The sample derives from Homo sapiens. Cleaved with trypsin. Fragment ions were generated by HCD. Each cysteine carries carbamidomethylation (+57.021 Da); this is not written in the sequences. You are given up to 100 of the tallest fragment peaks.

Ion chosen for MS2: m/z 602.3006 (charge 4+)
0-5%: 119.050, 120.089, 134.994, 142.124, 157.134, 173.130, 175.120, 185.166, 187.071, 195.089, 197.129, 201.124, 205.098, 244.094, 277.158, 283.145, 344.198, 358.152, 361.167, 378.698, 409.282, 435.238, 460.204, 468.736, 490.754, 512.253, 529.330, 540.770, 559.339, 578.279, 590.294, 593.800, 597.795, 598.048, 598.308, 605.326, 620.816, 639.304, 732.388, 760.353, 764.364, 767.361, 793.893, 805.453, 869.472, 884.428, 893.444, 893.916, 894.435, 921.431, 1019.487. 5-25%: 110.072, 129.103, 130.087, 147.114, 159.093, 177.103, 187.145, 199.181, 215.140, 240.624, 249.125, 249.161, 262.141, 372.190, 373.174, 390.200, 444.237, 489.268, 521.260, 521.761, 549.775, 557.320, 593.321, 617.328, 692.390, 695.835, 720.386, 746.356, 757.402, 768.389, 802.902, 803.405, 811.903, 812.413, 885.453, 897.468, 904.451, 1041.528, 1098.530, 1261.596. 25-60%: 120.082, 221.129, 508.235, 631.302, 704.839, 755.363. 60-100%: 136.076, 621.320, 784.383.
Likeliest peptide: RM(+15.99)GFLYLTFYGHTWQVQDK
Probability: 99%
Alternatives: none found
Monoisotopic mass: 2405.1627 Da
Error: +4.4 ppm
Residues the ladder does not order: R1-G3
Peak identities: 110.072 [imm. H], 120.082 [imm. F], 129.103 [y1-H2O], 130.087 [y1-NH3], 136.076 [imm. Y], 147.114 [y1], 159.093 [imm. W], 177.103 [GF-CO internal], 187.145 [LT-CO internal], 195.089 [GH internal], 197.129 [LT-H2O internal], 205.098 [GF internal], 215.140 [LT internal], 221.129 [TF-CO internal], 244.094 [QD internal], 249.125 [TF internal], 249.161 [LY-CO internal], 262.141 [y2], 277.158 [LY internal], 358.152 [YGH internal], 361.167 [b3], 372.190 [y3-H2O], 373.174 [y3-NH3], 390.200 [y3], 444.237 [b4-CH4SO], 489.268 [y4], 490.754 [b8-H2O++], 508.235 [b4], 512.253 [y8-H2O++], 521.260 [y8++], 521.761 [y8++ iso1], 540.770 [y9-H2O++], 549.775 [y9++], 557.320 [b5-CH4SO], 593.321 [a5], 597.795 [precursor-H2O++++], 598.048 [precursor-NH3++++], 617.328 [y5], 621.320 [b5], 631.302 [y10++], 695.835 [y11-H2O++], 704.839 [y11++], 720.386 [b6-CH4SO], 746.356 [y12-H2O++], 755.363 [y12++], 767.361 [b6-NH3], 784.383 [b6], 802.902 [y13-H2O++], 803.405 [y6], 811.903 [y13++], 869.472 [a7], 884.428 [y14-H2O++], 893.444 [y14++], 897.468 [b7], 904.451 [y7], 1098.530 [y9], 1261.596 [y10]